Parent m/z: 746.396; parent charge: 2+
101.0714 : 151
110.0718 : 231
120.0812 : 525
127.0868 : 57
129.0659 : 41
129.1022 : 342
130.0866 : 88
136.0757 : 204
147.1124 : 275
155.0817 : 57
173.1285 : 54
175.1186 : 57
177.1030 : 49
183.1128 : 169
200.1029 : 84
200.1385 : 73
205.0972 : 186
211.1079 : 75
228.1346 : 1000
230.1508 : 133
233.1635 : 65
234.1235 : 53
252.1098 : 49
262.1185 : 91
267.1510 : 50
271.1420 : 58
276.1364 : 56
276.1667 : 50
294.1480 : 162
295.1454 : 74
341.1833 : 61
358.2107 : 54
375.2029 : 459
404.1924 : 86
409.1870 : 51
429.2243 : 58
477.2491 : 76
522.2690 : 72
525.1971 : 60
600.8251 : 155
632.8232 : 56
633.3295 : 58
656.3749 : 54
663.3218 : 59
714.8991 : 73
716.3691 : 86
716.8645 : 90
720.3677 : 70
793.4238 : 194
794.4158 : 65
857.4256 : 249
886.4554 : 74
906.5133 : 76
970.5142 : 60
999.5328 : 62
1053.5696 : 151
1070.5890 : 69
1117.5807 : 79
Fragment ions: 147.1124 (y1 +K); 294.1480 (y2 +M(+15.99)); 720.3677 (y6); 857.4256 (y7 +H); 429.2243 (y7++); 970.5142 (y8 +I); 1117.5807 (y9 +F); 632.8232 (y10++ +F); 228.1346 (b2 +LN); 375.2029 (b3 +F); 522.2690 (b4 +F); 886.4554 (b7 +IHN); 999.5328 (b8 +L); 1070.5890 (b9 +A); 129.1022 (y1-H2O); 130.0866 (y1-NH3); 230.1508 (y2-CH4SO); 276.1364 (y2-H2O); 358.2107 (y3-CH4SO); 404.1924 (y3-H2O); 656.3749 (y6-CH4SO); 906.5133 (y8-CH4SO); 477.2491 (y8-NH3++); 600.8251 (y10-CH4SO++); 211.1079 (b2-NH3); 200.1385 (a2); 200.1029 (int. AQ); 234.1235 (int. NF-CO); 252.1098 (int. HN); 262.1185 (int. NF); 267.1510 (int. FF-CO); 295.1454 (int. FF); 409.1870 (int. NFF); 101.0714 (Imm-Q); 110.0718 (Imm-H); 120.0812 (Imm-F); 633.3295 (y10++ M+1)
First choice: LNFFIHNLAQM(+15.99)K
Confidence in the match: secure, 99%
PTMs: oxidation on M11
Molecular formula: C69H106N18O17S
Matched intensity: 74%
Protein: Phosphatidylinositol 4-phosphate 3-kinase C2 domain-containing subunit beta (PIK3C2B, O00750)
Residues: 1331-1342
Neutral mass: 1490.777 Da
Residues whose order the peaks leave open: L1-N2

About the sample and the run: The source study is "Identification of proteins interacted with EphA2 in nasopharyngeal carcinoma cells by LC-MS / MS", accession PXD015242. Sample from Homo sapiens. Conditions of this sample: strain: 5-8F nasopharyngeal carcinoma cell line; material: cell lysate; health: nasopharyngeal carcinoma; extract: anti-EphA2 co-immunoprecipitate, SDS-PAGE in-gel tryptic digest. Digest: trypsin. Instrument = Q Exactive; fragmentation = HCD.